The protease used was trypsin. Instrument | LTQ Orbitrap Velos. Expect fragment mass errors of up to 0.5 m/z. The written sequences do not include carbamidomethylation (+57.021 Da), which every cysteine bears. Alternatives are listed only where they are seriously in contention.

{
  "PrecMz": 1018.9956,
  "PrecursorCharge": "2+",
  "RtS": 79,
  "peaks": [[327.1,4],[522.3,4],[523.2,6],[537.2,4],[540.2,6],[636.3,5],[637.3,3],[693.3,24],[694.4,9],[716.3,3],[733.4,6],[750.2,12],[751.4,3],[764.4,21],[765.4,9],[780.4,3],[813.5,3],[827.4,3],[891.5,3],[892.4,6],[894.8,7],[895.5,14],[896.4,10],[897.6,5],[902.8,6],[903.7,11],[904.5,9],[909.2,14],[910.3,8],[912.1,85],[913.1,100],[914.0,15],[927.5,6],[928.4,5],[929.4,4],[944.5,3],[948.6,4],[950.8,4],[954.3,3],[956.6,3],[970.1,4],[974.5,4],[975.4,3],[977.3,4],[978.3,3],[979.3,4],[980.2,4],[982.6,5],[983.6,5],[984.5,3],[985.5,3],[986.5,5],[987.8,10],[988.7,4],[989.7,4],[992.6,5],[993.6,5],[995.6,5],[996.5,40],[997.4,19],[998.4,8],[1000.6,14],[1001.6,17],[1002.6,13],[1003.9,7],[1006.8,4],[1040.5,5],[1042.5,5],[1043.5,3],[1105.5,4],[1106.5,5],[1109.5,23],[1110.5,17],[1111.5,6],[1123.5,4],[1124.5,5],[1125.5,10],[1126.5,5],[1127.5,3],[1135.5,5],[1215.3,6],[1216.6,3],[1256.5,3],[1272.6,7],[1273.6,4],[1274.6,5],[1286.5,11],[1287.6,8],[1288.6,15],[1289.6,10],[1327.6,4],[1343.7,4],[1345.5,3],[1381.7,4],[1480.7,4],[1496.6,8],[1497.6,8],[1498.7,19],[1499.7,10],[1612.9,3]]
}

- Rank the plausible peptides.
  VNPNNP(ox)IYLTMAGNEVFK - 0.85

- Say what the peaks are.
  y4 = 522.3 | y5 = 636.3 | y6 = 693.3 | y6+i = 694.4 | y7 = 764.4 | b7 = 765.4 | y8 = 895.5 | y8+i = 896.4 | y9 = 996.5 | y9+i = 997.4 | y10 = 1109.5 | y10+i = 1110.5 | b10-18 = 1124.5 | b10-17 = 1125.5 | b10-17+i = 1126.5 | b11-17 = 1256.5 | y11 = 1272.6 | b11 = 1273.6 | b12-17 = 1327.6 | y13-18 = 1480.7 | b14-18 = 1497.6 | y13 or b14-17 = 1498.7 | y14 = 1612.9

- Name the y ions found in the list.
  y4, y5, y6, y7, y8, y9, y10, y11 and y14.

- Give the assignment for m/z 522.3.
  m/z 522.3 is labelled y4, which refers to the last 4 residues (EVFK), charge 1+.